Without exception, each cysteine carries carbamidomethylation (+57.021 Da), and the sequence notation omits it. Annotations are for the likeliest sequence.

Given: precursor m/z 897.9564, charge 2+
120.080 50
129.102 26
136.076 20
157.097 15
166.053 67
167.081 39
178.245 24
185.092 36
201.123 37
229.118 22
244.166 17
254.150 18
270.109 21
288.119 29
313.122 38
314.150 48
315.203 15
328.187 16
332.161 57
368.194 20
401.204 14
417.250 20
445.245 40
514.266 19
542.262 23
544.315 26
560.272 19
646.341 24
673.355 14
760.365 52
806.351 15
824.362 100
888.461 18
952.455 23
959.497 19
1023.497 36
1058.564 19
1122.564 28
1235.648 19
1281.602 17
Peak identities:
166.05: y1
313.12: y2
824.36: y8
952.46: y9
1023.50: y10
1122.56: y11
1235.65: y12
229.12: b2
560.27: b5
673.36: b6
760.37: y8-CH4SO
806.35: y8-H2O
888.46: y9-CH4SO
959.50: y10-CH4SO
1058.56: y11-CH4SO
542.26: b5-H2O
201.12: a2
129.10: int GV-CO
157.10: int GV
167.08: int PS-H2O
185.09: int PS
254.15: int PGV
314.15: int PSF-H2O
332.16: int PSF
368.19: int PGVN
445.25: int LPSF
544.32: int PSFLV
120.08: imm(F)
Best match: DLPSFLVAKPGVNSGFM(+15.99)
Reliability: 99%
Mods: oxidation on M17; Molecular formula: C82H127N19O24S; Theoretical neutral mass: 1793.9022 Da; Error: -2.2 ppm; Matched intensity: 80%; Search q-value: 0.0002; Neutral mass: 1793.898 Da

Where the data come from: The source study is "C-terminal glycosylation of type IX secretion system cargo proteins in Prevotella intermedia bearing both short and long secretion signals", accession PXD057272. Sample origin: Prevotella intermedia ATCC 25611 = DSM 20706. Experimental condition: strain: ATCC 25611; medium: brain-heart infusion and tryptic soy broth with hemin, vitamin K and cysteine; time: 24 h growth. Digestion of the proteins employed trypsin. Acquisition instrument: Orbitrap Fusion Lumos.